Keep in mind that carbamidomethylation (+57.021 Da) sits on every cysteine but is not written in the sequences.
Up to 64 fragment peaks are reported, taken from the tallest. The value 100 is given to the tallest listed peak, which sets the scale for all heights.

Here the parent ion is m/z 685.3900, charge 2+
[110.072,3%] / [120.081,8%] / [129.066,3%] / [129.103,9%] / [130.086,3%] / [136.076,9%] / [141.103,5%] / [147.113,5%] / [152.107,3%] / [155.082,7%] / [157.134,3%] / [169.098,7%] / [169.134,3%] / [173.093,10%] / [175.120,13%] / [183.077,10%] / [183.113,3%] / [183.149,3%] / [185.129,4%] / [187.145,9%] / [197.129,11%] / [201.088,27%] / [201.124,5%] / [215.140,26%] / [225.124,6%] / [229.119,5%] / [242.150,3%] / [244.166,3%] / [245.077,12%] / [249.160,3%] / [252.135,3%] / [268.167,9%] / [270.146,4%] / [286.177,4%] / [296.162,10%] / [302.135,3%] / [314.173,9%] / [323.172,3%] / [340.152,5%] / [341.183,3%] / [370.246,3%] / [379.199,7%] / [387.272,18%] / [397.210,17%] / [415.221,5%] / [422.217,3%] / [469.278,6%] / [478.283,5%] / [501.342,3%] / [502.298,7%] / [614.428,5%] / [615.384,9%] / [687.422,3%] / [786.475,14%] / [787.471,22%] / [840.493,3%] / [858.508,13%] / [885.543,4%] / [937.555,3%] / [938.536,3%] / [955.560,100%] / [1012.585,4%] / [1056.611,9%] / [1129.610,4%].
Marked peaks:
y1 +R	175.120
y3 +LV	387.272
y4 +D	502.298
y5 +L	615.384
y7 +TA	787.471
y8 +A	858.508
y9 +P	955.560
y9(2+)	478.283
y10 +T	1056.611
b2 +Q(+0.98)A	201.088
b3 +L	314.173
b4 +T	415.221
y3-NH3	370.246
y8-H2O	840.493
y9-H2O	937.555
y9-NH3	938.536
y9-H2O(2+)	469.278
b2-H2O	183.077
b3-H2O	296.162
b4-H2O	397.210
a2	173.093
a3	286.177
int. PA-CO	141.103
int. AL-CO	157.134
int. PA	169.098
int. AL	185.129
int. LT-CO	187.145
int. LT-H2O	197.129
int. LD-CO	201.124
int. LT	215.140
int. LD	229.119
int. TPA-H2O	252.135
int. TPA	270.146
int. PATA	341.183
Match: Q(+0.98)ALTPATALDLVR - high, 99%
Molecular formula: C60H104N16O20; Calculated monoisotopic mass: 1368.7613 Da; Explained intensity: 72%; Bond coverage: 9 of 12; Observed mass: 1368.765 Da

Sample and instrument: Species sampled: Homo sapiens. Peptides were fragmented with HCD.